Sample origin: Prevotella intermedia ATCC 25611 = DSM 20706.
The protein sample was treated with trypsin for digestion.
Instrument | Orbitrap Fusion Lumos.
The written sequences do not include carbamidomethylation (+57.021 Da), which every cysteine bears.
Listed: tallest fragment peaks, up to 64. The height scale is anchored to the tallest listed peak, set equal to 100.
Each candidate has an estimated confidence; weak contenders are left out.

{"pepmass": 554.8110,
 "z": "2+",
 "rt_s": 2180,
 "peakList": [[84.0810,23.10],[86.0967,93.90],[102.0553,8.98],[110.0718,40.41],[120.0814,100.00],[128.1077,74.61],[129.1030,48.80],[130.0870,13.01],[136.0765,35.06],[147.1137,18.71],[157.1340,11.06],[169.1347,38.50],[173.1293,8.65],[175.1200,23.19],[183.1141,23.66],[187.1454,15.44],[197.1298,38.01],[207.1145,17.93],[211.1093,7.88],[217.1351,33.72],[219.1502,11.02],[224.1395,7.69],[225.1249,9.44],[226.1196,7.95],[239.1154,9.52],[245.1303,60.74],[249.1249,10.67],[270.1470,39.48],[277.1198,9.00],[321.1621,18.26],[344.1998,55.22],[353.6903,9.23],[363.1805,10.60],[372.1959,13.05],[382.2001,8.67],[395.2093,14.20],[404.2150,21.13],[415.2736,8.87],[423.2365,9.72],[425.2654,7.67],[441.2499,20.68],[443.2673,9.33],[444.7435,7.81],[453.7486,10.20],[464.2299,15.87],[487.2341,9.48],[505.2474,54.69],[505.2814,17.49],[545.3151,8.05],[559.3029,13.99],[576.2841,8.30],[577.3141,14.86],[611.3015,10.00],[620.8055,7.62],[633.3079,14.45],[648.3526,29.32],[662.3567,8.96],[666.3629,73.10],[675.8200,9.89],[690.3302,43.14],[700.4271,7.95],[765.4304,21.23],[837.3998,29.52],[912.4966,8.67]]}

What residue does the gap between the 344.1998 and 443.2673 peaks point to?
The gap equals 99.0675 and corresponds to valine (V), which has a residue mass of 99.0684.

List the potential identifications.
  VPFVPQHTLA, confident

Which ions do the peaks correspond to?
441.2499 (y4+) | 666.3629 (y6+) | 765.4304 (y7+) | 912.4966 (y8+) | 505.2814 (y9++) | 197.1298 (b2+) | 344.1998 (b3+) | 443.2673 (b4+) | 453.7486 (b8++) | 423.2365 (y4-H2O+) | 648.3526 (y6-H2O+) | 444.7435 (b8-H2O++) | 169.1347 (a2+) | 415.2736 (a4+) | 363.1805 (internal PQH) | 464.2299 (internal PQHT) | 577.3141 (internal PQHTL) | 86.0967 (Imm-L/I) | 110.0718 (Imm-H) | 120.0814 (Imm-F)

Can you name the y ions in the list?
y4, y6, y7, y8 and y9.

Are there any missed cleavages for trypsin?
None present.

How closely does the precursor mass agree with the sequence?
We calculate m/z 554.8111, so the error is -0.2 ppm.

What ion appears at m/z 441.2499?
That peak, m/z 441.2499, is y4+: the last 4 residues (HTLA), charge 1+.